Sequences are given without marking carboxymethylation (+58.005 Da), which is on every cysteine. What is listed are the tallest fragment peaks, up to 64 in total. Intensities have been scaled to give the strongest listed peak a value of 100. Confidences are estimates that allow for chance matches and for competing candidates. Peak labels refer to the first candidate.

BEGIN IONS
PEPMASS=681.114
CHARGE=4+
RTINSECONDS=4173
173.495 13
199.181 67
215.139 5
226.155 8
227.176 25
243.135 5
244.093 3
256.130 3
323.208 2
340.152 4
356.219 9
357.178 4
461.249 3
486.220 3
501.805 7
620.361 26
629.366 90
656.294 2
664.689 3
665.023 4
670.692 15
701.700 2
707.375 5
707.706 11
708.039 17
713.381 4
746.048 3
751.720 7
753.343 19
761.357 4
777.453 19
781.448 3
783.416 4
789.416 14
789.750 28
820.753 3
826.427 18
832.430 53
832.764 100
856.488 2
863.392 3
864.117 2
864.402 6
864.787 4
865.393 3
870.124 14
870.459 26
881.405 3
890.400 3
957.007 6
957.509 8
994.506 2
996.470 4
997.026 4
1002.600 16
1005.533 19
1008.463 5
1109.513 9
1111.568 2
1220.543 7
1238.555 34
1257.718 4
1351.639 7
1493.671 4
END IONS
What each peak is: 777.45 [y_7], 1002.60 [y_9], 501.81 [y_9^2], 1257.72 [y_12], 629.37 [y_12^2], 957.01 [y_18^2], 1005.53 [y_19^2], 670.69 [y_19^3], 713.38 [y_20^3], 751.72 [y_21^3], 789.42 [y_22^3], 832.43 [y_23^3], 870.12 [y_24^3], 227.18 [b_2], 356.22 [b_3], 620.36 [y_12-H2O^2], 997.03 [y_19-NH3^2], 199.18 [a_2], 215.14 [LE-CO internal], 226.16 [PK internal], 243.14 [LE internal], 244.09 [DQ internal], 256.13 [PGT internal], 323.21 [PPK internal], 357.18 [LDQ internal], 486.22 [ELDQ internal], 656.29 [PKADED internal], 789.75 [y_22^3 M+1], 832.76 [y_23^3 M+1], 870.46 [y_24^3 M+1], 957.51 [y_18^2 M+1]
Top candidate: LLELDQPPKADEDPGTPKPVSFTVK
How sure: probable
PTMs: none
Monoisotopic mass: 2720.4273 Da
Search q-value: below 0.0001
Precursor neutral mass: 2720.427 Da
Residues whose order the peaks leave open: P8-D13, P14-T16, P17-K18, P19-K25

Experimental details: Organism of origin: Sus scrofa. Sample details: material: vocal fold; treatment: decellularized. Protein cleavage by trypsin. The instrument was Orbitrap Fusion.